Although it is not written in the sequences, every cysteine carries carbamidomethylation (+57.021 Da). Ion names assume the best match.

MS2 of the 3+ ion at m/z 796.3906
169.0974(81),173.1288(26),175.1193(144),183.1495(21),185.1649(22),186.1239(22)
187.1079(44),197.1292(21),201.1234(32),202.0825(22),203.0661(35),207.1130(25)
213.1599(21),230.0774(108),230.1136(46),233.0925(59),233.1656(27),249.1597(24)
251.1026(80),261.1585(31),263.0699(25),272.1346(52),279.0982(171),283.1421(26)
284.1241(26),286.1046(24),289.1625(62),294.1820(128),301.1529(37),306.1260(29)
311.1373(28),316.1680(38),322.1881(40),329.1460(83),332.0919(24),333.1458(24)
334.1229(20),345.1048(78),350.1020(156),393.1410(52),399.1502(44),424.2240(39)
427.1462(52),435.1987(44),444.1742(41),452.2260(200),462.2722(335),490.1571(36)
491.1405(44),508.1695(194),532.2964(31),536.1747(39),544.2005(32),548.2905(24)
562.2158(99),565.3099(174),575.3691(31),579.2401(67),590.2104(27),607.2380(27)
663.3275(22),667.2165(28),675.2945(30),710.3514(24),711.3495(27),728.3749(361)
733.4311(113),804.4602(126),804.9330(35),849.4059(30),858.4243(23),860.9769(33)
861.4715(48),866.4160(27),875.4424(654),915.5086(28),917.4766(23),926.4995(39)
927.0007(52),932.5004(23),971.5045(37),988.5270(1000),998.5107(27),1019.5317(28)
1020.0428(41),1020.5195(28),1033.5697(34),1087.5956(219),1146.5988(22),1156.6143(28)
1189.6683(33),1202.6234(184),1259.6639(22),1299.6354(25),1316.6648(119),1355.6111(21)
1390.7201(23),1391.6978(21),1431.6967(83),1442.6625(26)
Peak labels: y4 = 462.2722, b3 = 350.1020, y2 = 294.1820, y8 = 804.4602, y7 = 733.4311, y17(2+) M+1 = 927.0007, y16(2+) M+1 = 861.4715, b4 = 536.1747, y17(2+) = 926.4995, b2 = 203.0661, y10 = 1033.5697, y16(2+) = 860.9769, y12 = 1189.6683, b5 = 667.2165, y18(2+) = 1019.5317, y9-17 = 915.5086, b3-64 = 286.1046, b3-18 = 332.0919, y17-18(2+) = 917.4766
Rank 1: SDM[Oxidation]WMIFRDGVTQAGTLPAFK - 0.99
Precursor mass error: +2.1 ppm | Backbone bonds with an ion: 10 of 20 | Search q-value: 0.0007 | Neutral mass: 2386.150 Da

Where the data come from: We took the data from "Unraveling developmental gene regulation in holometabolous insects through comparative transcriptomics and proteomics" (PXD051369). The sample was sourced from Bombyx mori. Sample conditions: material: whole animal; time: egg, freshly laid (white); stage: egg. The digestion used trypsin. Measured on Orbitrap Exploris 480 (HCD).